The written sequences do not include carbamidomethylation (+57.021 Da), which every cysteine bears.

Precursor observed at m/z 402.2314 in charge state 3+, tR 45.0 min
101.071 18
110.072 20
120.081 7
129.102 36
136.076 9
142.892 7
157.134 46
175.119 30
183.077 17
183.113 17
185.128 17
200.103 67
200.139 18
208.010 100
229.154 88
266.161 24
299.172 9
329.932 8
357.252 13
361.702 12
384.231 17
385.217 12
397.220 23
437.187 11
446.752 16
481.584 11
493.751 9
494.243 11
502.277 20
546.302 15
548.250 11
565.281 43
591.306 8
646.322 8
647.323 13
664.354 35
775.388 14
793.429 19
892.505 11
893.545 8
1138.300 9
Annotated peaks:
mz,ion
229.154,y(2)
357.252,y(3)
361.702,y(6)^2
793.429,y(7)
397.220,y(7)^2
892.505,y(8)
446.752,y(8)^2
546.302,y(10)^2
185.128,b(2)
502.277,y(9)-17^2
157.134,a(2)
299.172,AQV internal
437.187,ANNH internal
101.071,immonium Q
110.072,immonium H
Peptide: IAQVANNHKPL
Match confidence: firm, 99%
Modified residues: none
Protein's organism: Saccharomyces cerevisiae

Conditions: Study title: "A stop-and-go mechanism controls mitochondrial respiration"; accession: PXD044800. Material from Saccharomyces cerevisiae was analysed. Recorded for this sample: material: mitochondria. The protein sample was treated with trypsin for digestion. The mass spectrometer used for acquisition was Orbitrap Exploris 480.